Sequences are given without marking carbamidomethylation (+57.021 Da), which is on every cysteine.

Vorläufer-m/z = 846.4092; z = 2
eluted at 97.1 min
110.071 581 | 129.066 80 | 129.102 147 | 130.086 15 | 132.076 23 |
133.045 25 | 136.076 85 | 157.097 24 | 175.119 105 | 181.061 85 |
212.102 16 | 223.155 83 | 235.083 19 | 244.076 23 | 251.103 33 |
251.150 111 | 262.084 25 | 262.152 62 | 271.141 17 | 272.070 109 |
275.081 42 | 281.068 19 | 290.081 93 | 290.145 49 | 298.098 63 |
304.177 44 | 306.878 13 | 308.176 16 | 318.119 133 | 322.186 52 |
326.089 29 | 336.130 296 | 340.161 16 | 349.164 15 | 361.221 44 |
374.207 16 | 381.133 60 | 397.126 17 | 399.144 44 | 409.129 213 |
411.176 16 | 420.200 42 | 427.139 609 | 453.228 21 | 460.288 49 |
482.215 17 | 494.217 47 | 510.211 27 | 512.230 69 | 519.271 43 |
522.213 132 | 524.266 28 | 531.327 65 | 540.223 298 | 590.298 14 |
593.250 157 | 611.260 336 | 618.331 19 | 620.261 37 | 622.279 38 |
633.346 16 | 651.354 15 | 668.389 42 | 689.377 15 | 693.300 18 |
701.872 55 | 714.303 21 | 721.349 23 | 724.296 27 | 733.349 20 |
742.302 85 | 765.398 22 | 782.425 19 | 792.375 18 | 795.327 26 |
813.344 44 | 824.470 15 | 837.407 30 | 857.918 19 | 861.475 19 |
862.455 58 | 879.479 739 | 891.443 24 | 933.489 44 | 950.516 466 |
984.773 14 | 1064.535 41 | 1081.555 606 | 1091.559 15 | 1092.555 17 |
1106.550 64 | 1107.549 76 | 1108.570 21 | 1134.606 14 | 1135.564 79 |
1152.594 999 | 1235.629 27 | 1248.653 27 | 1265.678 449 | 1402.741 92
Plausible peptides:
#1 [Acetyl]-SCHLAMAPNHAVVSR, near certain, 99%
Modifications: acetylation on the N-terminus; Mass error: +0.4 ppm; Explained intensity: 80%; Protein match: Lactotransferrin (LTF, P02788); Observed mass: 1690.804 Da; Stretches of unproven order: S1-C2
Identified fragments: 110.071: imm(H) | 133.045: imm(C(cam)) | 175.119: y1 | 212.102: internal PN | 223.155: internal HL-CO | 251.150: internal HL | 262.084: a2 | 262.152: y2 | 272.070: b2-H2O | 290.081: b2 | 298.098: internal CH | 322.186: internal HLA | 349.164: internal PNH | 361.221: y3 | 399.144: a3 | 409.129: b3-H2O | 420.200: internal APNH | 427.139: b3 | 453.228: internal HLAM | 460.288: y4 | 482.215: internal CHLA | 512.230: a4 | 519.271: internal PNHAV | 522.213: b4-H2O | 531.327: y5 | 540.223: b4 | 593.250: b5-H2O | 611.260: b5 | 618.331: internal PNHAVV | 633.346: y12++ | 651.354: y6-NH3 | 668.389: y6 | 701.872: y13++ | 714.303: a6 | 724.296: b6-H2O | 742.302: b6 | 765.398: y7-NH3 | 782.425: y7 | 795.327: b7-H2O | 813.344: b7 | 837.407: parent-H2O++ | 861.475: y8-H2O | 862.455: y8-NH3 | 879.479: y8 | 933.489: y9-NH3 | 950.516: y9 | 1064.535: y10-NH3 | 1081.555: y10 | 1135.564: y11-NH3 | 1152.594: y11 | 1248.653: y12-NH3 | 1265.678: y12 | 1402.741: y13

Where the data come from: The biological source of the sample is Homo sapiens. enzyme=trypsin. Peptides were fragmented with HCD.